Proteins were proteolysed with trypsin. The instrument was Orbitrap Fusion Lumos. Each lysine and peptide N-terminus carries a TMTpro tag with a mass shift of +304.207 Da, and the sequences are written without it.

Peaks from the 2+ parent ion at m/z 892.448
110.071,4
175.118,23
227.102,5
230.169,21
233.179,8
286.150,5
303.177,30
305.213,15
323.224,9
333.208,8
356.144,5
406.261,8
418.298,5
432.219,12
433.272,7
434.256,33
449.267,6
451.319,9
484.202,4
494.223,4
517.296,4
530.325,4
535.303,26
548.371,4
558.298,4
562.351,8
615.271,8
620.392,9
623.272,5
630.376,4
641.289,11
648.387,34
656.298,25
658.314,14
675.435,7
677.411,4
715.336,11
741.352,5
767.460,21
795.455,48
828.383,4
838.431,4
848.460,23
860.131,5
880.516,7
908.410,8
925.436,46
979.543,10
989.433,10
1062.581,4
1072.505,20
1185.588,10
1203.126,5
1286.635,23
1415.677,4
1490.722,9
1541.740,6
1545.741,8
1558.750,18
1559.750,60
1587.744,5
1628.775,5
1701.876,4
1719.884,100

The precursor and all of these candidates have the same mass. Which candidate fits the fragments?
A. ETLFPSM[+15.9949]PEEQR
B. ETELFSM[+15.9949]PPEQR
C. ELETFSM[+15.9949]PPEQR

A fits best. Match counts for b and y ions: 10 for A, 5 for B and 4 for C.

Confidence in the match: firm, 99%
Annotation: 175.118 y(1) | 303.177 y(2) | 432.219 y(3) | 658.314 y(5) | 989.433 y(8) | 434.256 b(1) | 535.303 b(2) | 648.387 b(3) | 795.455 b(4) | 979.543 b(6) | 286.150 y(2)-NH3 | 641.289 y(5)-NH3 | 741.352 y(6)-CH4SO | 828.383 y(7)-CH4SO | 925.436 y(8)-CH4SO | 1072.505 y(9)-CH4SO | 1185.588 y(10)-CH4SO | 1286.635 y(11)-CH4SO | 517.296 b(2)-H2O | 630.376 b(3)-H2O | 1062.581 b(7)-CH4SO | 406.261 a(1) | 620.392 a(3) | 767.460 a(4) | 356.144 internal PEE | 484.202 internal PEEQ | 305.213 whole tag